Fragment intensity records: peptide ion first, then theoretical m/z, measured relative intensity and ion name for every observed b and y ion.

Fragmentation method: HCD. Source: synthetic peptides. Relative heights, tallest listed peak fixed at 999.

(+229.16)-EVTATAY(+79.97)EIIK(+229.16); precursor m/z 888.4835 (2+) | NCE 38
359.2128 759 b1
376.2757 999 y1
458.2812 490 b2
489.3598 420 y2
559.3289 380 b3
602.4438 180 y3
630.3660 300 b4
802.4508 170 b6
974.5161 80 y5
1045.5532 120 y6
1146.6010 120 y7
1174.5231 160 b8
1217.6381 70 y8
1287.6071 110 b9
1318.6857 90 y9
1400.6912 70 b10
1417.7542 50 y10

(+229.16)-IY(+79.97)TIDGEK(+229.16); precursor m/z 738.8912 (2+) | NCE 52
343.2543 999 b1
376.2757 450 y1
505.3183 60 y2
562.3398 260 y3
586.2839 300 b2
677.3668 60 y4
687.3316 90 b3
790.4508 20 y5
800.4156 10 b4
915.4426 40 b5

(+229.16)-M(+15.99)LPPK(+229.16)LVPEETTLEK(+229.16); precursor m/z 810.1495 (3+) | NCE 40
376.2757 849 y1
377.2056 370 b1
490.2897 160 b2
505.3183 430 y2
521.3302 100 b5(2+)
577.8722 150 b6(2+)
618.4024 230 y3
627.4064 140 b7(2+)
719.4501 210 y4
820.4977 220 y5
855.4993 50 b11(2+)
873.0267 50 y11(2+)
921.5530 120 y12(2+)
949.5403 170 y6
970.0795 250 y13(2+)
1078.5829 90 y7
1175.6357 999 y8
1274.7041 130 y9
1387.7882 60 y10

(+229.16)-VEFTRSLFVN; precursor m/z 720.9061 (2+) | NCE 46
133.0608 60 y1
232.1292 50 y2
329.2386 509 b1
431.7528 210 b5(2+)
458.2812 999 b2
475.2689 110 b6(2+)
531.8109 60 b7(2+)
605.3496 789 b3
706.3973 470 b4
735.4148 80 y6
836.4625 80 y7
983.5309 120 y8
1112.5735 90 y9

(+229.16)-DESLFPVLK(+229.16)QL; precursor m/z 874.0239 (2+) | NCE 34
260.1605 20 y2
345.1971 270 b1
463.8155 20 y6(2+)
474.2397 310 b2
561.2718 410 b3
617.4184 300 y3
674.3558 699 b4
730.5024 270 y4
744.4473 569 b9(2+)
808.4766 380 b10(2+)
821.4243 879 b5
829.5709 60 y5
918.4770 70 b6
926.6236 999 y6
1017.5454 210 b7
1073.6920 250 y7
1130.6295 130 b8
1186.7761 80 y8
1273.8081 130 y9
1402.8507 70 y10